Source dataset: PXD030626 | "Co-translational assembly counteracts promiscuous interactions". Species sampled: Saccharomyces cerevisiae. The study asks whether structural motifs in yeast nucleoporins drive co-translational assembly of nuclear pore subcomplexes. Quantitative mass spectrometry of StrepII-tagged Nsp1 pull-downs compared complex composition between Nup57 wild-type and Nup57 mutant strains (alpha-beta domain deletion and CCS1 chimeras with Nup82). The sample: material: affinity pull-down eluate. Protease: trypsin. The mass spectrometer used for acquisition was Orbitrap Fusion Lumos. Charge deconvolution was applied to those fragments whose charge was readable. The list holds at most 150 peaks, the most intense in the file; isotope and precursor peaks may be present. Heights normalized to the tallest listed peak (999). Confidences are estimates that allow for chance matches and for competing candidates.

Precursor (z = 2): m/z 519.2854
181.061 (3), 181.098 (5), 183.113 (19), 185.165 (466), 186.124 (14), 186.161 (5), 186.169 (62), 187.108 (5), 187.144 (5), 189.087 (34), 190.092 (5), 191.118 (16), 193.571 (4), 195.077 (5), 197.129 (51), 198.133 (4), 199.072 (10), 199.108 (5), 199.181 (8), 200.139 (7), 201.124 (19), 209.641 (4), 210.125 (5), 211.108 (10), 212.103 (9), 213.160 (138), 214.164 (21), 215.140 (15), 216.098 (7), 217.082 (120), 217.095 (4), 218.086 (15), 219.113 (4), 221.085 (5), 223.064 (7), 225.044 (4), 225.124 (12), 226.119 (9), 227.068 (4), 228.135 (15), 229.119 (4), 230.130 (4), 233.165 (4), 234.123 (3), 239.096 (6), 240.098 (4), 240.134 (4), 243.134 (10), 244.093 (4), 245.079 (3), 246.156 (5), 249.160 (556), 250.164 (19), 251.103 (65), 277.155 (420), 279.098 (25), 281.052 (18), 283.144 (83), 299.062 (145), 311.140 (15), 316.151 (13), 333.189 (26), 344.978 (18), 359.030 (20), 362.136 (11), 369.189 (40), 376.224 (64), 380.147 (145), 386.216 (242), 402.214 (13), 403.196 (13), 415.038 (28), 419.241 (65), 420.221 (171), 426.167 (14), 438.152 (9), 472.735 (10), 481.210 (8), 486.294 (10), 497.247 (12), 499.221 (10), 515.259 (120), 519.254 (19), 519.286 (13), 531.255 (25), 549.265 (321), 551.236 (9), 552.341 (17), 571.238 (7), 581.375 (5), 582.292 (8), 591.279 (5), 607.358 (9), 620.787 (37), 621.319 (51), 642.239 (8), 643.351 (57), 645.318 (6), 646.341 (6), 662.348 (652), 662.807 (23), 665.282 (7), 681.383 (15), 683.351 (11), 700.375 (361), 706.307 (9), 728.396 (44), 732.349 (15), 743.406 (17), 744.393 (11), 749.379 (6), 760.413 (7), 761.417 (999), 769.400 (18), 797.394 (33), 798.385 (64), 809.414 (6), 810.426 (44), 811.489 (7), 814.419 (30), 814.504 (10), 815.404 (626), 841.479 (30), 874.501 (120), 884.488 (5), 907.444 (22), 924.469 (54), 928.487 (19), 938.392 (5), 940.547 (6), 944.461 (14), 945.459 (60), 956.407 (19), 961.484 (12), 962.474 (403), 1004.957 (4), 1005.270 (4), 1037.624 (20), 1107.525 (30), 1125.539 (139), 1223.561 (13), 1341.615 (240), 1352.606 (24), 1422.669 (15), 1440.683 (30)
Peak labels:
333.189 → y3 +GTR
420.221 → y4 +S
549.265 → y5 +E
662.348 → y6 +L
761.417 → y7 +V
874.501 → y8 +L
277.155 → b2 +YL
376.224 → b3 +V
402.214 → y4-H2O
403.196 → y4-NH3
531.255 → y5-H2O
645.318 → y6-NH3
743.406 → y7-H2O
744.393 → b7-H2O
249.160 → a2
519.286 → p 2+
185.165 → internal-LV-CO
189.087 → internal-ES-CO
199.072 → internal-ES-H2O
213.160 → internal-LV
215.140 → internal-LE-CO
217.082 → internal-ES
225.124 → internal-LE-H2O
243.134 → internal-LE
186.169 → internal-LV-CO isotope
190.092 → internal-ES-CO isotope
214.164 → internal-LV isotope
218.086 → internal-ES isotope
250.164 → a2 isotope
Proposed sequence: YLVLESGTR (confident, 99%)
Modifications: none
Monoisotopic mass: 1036.5553 Da
Precursor error: +0.9 ppm